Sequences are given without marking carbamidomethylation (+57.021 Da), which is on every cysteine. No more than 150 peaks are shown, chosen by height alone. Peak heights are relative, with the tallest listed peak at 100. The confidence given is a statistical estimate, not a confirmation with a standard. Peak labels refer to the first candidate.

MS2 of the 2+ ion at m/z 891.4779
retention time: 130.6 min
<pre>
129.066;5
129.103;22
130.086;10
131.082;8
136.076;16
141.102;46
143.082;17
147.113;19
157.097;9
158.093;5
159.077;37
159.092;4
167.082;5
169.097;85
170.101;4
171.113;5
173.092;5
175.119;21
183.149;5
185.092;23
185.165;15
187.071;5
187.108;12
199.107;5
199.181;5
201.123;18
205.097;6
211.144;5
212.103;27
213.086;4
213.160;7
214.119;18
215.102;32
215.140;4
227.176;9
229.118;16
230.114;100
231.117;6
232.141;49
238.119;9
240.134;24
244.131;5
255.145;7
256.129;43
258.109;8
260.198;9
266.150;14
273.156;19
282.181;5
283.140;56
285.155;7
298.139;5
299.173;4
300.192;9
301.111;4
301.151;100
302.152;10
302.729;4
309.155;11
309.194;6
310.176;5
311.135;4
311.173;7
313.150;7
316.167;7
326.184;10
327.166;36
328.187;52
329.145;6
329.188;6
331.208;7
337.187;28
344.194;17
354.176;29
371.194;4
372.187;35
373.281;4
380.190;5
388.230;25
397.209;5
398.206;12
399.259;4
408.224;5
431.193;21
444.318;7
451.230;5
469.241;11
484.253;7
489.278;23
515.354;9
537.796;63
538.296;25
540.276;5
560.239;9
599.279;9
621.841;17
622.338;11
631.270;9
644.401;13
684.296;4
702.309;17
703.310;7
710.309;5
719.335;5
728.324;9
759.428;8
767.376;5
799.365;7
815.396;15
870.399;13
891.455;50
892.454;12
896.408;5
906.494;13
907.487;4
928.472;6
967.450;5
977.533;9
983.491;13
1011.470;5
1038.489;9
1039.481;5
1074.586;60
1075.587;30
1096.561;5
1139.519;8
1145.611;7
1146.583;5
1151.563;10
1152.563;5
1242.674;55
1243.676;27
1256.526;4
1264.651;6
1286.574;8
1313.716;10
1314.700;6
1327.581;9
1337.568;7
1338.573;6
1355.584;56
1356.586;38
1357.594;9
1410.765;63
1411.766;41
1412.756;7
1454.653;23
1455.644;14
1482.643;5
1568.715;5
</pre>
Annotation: y1 +K 147.113; y2 +L 260.198; y3 +L 373.281; y4 +A 444.318; y5 +A 515.354; y6 +E 644.401; y7 +D 759.428; y8 +F 906.494; y9 +A 977.533; y10 +P 1074.586; y10++ 537.796; y11 +A 1145.611; y12 +P 1242.674; y12++ 621.841; y13 +A 1313.716; y14 +P 1410.765; b2 +SA 159.077; b3 +A 230.114; b4 +A 301.151; b5 +A 372.187; b6 +P 469.241; b7 +A 540.276; y1-H2O 129.103; y1-NH3 130.086; b3-H2O 212.103; b4-H2O 283.140; b5-H2O 354.176; b6-H2O 451.230; a2 131.082; a4 273.156; a5 344.194; int(AP-CO) 141.102; int(AA) 143.082; int(AP) 169.097; int(LL-CO) 199.181; int(AAA) 214.119; int(LL) 227.176; int(AAP) 240.134; int(PAP) 266.150; int(AAAA) 285.155; int(AAAP) 311.173; int(PAF) 316.167; int(APAP) 337.187; int(PAFD) 431.193; int(PAPAF) 484.253; int(PAFDE) 560.239; int(PAPAFD) 599.279; int(PAFDEA) 631.270; int(AP) M+1 170.101; b3 M+1 231.117; b4 M+1 302.152; y10++ M+1 538.296; y12++ M+1 622.338; y10 M+1 1075.587; y12 M+1 1243.676; y14 M+1 1411.766
Peptide: SAAAAPAPAPAFDEAALLK
Est. probability: 99%
Other possibilities: none
PTMs: none
Molecular formula: C81H128N20O25
Precursor error: +3.0 ppm
Explained intensity: 56%
Protein's organism: Caenorhabditis elegans
Peptide ends: one end was not made by the enzyme
Residues whose order the peaks leave open: S1-A2

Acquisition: Species listed for the study: Caenorhabditis elegans and Homo sapiens. The protein sample was treated with trypsin for digestion. Instrument = Q Exactive HF; fragmentation = HCD.